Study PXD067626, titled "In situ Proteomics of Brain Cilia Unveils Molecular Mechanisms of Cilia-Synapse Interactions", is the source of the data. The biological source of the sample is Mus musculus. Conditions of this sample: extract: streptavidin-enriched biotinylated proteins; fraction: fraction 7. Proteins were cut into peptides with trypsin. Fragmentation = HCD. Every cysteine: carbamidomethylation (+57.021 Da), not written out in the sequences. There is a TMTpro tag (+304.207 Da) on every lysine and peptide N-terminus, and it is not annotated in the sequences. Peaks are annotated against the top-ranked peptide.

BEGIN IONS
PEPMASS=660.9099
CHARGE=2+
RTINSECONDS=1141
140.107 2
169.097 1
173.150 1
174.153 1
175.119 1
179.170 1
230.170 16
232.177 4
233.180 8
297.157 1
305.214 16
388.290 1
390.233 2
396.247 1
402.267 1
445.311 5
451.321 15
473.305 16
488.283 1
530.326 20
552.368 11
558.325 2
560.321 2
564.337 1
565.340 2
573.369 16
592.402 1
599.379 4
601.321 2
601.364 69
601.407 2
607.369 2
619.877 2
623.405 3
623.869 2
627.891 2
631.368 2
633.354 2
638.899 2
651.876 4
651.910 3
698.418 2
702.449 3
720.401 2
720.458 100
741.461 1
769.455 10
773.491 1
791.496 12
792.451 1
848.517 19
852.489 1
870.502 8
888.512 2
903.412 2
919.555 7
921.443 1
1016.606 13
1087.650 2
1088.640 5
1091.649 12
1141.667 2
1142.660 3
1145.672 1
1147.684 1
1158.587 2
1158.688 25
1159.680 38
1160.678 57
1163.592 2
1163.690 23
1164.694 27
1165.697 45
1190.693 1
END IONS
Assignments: 451.321 [y1 +K], 552.368 [y2 +T], 623.405 [y3 +A], 720.458 [y4 +P], 791.496 [y5 +A], 396.247 [y5²⁺], 848.517 [y6 +G], 919.555 [y7 +A], 402.267 [b1 +P], 473.305 [b2 +A], 530.326 [b3 +G], 601.364 [b4 +A], 698.418 [b5 +P], 769.455 [b6 +A], 870.502 [b7 +T], 702.449 [y4-H2O], 773.491 [y5-H2O], 852.489 [b7-H2O], 445.311 [a2], 573.369 [a4], 741.461 [a6], 651.910 [p-H2O²⁺], 169.097 [internal-AP], 297.157 [internal-AGAP], 305.214 [tag ion]
Top hit: PAGAPATK
Assignment confidence: near certain
Mods: only the fixed ones
Precursor mass error: -0.4 ppm
Backbone bonds with an ion: 7 of 7
Taxon: Mus musculus